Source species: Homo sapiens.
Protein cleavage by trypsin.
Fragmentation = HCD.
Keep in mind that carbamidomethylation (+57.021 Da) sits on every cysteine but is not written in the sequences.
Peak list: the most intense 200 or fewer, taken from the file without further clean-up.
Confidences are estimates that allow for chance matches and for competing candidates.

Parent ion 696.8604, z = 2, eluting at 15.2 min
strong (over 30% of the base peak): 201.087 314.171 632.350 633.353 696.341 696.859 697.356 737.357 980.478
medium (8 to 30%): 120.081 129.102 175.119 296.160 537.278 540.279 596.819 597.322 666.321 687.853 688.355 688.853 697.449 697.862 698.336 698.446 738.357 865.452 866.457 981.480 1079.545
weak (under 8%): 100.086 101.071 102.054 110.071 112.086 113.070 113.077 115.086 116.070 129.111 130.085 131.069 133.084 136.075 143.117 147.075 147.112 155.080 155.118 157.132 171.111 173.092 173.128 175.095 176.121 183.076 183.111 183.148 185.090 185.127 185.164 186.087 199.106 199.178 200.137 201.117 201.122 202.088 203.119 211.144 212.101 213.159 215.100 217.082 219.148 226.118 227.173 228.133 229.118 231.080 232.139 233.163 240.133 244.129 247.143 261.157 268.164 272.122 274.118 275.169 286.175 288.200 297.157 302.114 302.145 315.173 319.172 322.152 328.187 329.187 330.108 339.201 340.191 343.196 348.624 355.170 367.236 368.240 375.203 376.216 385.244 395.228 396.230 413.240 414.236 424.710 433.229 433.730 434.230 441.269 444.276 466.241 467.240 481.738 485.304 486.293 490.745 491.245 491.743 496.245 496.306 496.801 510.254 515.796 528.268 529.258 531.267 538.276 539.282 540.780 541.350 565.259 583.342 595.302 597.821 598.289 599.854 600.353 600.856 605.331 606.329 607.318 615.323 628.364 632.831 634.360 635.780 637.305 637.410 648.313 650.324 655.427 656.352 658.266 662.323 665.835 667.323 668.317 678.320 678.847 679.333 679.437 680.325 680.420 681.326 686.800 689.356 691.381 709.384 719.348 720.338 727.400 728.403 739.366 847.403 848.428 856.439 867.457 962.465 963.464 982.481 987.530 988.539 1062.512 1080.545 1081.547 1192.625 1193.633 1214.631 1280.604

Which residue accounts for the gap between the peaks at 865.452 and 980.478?
That is a gap of 115.026, so it matches aspartate (D) (residue mass 115.027).

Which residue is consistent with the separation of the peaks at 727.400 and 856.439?
The spacing comes out at 129.039. That corresponds to glutamate (E), residue mass 129.043.

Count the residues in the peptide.
It contains 13 residues.

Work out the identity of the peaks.
y1 +R: 175.12
y2 +G: 232.14
y3 +S: 319.17
y4 +F: 466.24
y5 +A: 537.28
y6 +E: 666.32
y7 +A: 737.36
y8 +K: 865.45
y8^2: 433.23
y9 +D: 980.48
y9^2: 490.75
y10 +V: 1079.55
y10^2: 540.28
y11 +L: 1192.63
y11^2: 596.82
b2 +EA: 201.09
b3 +L: 314.17
b4 +V: 413.24
b5 +D: 528.27
b7 +KA: 727.40
b8 +E: 856.44
y3-NH3: 302.15
y6-H2O: 648.31
y7-H2O: 719.35
y8-NH3: 848.43
y9-H2O: 962.47
y9-H2O^2: 481.74
y10-NH3: 1062.51
y10-H2O^2: 531.27
b2-H2O: 183.08
b3-H2O: 296.16
b4-H2O: 395.23
b5-H2O: 510.25
b7-H2O: 709.38
b10-NH3^2: 529.26
a1: 102.05
a2: 173.09
a3: 286.18
a4: 385.24
parent-H2O^2: 687.85
parent^2: 696.86
AL-CO internal: 157.13
AL internal: 185.13
LV-CO internal: 185.16
KA internal: 200.14
LV internal: 213.16
VD internal: 215.10
DK internal: 244.13
AEA internal: 272.12
LVD internal: 328.19
VDK internal: 343.20
VDKA internal: 414.24
imm. R-NH3: 112.09
imm. F: 120.08
y1 isotope: 176.12
b2 isotope: 202.09
b3 isotope: 315.17
LVD internal isotope: 329.19
b4-H2O isotope: 396.23
y8^2 isotope: 433.73
y8^2 2nd isotope: 434.23
y4 isotope: 467.24
y9^2 isotope: 491.25
y9^2 2nd isotope: 491.74
y5 isotope: 538.28
y5 2nd isotope: 539.28
y10^2 isotope: 540.78
y11^2 isotope: 597.32
y11^2 2nd isotope: 597.82
y6 isotope: 667.32
parent-H2O^2 isotope: 688.36
parent-H2O^2 2nd isotope: 688.85
parent-H2O^2 3rd isotope: 689.36
parent^2 isotope: 697.36
parent^2 2nd isotope: 697.86
b7 isotope: 728.40
y7 isotope: 738.36
y7 2nd isotope: 739.37
y8 isotope: 866.46
y8 2nd isotope: 867.46
y9 isotope: 981.48
y9 2nd isotope: 982.48
y10 isotope: 1080.55
y10 2nd isotope: 1081.55
y11 isotope: 1193.63

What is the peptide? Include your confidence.
EALVDKAEAFSGR, confident

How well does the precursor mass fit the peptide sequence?
From the calculated m/z, 696.8595, an error of +1.3 ppm follows.

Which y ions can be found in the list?
y1, y2, y3, y4, y5, y6, y7, y8, y9, y10 and y11.

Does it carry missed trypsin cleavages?
The number of missed sites is 1: after K6.